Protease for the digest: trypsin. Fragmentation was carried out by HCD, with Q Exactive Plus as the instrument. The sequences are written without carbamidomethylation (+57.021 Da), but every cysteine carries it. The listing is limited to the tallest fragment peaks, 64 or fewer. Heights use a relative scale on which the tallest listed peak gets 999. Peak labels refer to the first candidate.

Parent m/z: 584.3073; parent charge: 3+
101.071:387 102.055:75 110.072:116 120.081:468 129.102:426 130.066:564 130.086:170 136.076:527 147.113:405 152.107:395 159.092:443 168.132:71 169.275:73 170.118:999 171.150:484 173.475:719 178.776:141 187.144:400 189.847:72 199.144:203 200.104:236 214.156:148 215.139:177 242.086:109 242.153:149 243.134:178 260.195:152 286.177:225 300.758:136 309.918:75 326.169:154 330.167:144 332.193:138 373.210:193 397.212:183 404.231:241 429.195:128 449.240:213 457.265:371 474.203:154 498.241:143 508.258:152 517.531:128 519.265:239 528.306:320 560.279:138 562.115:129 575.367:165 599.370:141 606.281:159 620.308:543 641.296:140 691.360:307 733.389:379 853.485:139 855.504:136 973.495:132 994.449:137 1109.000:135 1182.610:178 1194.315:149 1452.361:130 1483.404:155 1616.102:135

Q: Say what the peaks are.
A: 101.071: Imm-Q, 102.055: Imm-E, 129.102: y1-18, 130.086: y1-17, 136.076: Imm-Y, 147.113: y1, 159.092: Imm-W, 215.139: a2, 243.134: b2, 330.167: internal-LTD, 404.231: y3, 449.240: internal-K(+86.04)AY, 457.265: b3, 474.203: internal-TDWA, 519.265: y4, 528.306: b4, 620.308: y5, 691.360: b5, 733.389: y6

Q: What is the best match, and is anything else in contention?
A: IEK(+86.04)AYAQQLTDWAK, probability 0.90

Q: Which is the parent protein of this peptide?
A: Protein kinase C and casein kinase substrate in neurons protein 1 (Pacsin1, Q61644), residues 49 to 62.

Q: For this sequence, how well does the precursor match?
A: +3.6 ppm, based on a calculated m/z of 584.3052.

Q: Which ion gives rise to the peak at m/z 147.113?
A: The peak at m/z 147.113 is y1: the last residue (K), charge 1+.